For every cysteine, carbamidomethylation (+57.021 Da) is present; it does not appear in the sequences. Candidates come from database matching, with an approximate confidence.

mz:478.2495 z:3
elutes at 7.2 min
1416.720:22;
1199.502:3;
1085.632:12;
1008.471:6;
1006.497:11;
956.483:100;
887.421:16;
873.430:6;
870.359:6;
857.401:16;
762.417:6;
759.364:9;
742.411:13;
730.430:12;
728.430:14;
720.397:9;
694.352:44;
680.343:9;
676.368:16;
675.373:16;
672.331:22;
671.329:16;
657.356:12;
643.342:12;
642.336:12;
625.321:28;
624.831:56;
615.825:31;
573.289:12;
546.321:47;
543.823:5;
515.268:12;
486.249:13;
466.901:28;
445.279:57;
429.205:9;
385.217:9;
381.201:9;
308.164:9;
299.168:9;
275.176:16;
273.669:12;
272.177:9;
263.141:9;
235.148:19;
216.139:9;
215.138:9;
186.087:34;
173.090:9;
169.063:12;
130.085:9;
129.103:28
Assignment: GQLKDESETGLGAK (near certain)
Molecular formula: C59H101N17O24; Calculated monoisotopic mass: 1431.7205 Da; Intensity explained: 37%; Cleavages seen: 7 of 13; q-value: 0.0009; Observed mass: 1431.727 Da; Stretches of unproven order: G1-Q2, K4-E6, G10-L11, G12-K14
What each peak is: 275.176 [y3], 445.279 [y5], 546.321 [y6], 273.669 [y6^2+], 675.373 [y7], 762.417 [y8], 186.087 [b2], 299.168 [b3], 671.329 [b6], 887.421 [b8], 129.103 [y1-H2O], 130.085 [y1-NH3], 657.356 [y7-H2O], 873.430 [y9-H2O], 615.825 [y12-NH3^2+], 169.063 [b2-NH3], 263.141 [b5-NH3^2+], 643.342 [a6]

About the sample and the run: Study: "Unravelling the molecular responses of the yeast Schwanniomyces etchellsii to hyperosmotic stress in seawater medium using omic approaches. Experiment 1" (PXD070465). Recorded for this sample: organism: Schwanniomyces etchellsii; strain: CECT 11406; material: yeast cells. Digested with trypsin. Instrument = TripleTOF 6600+.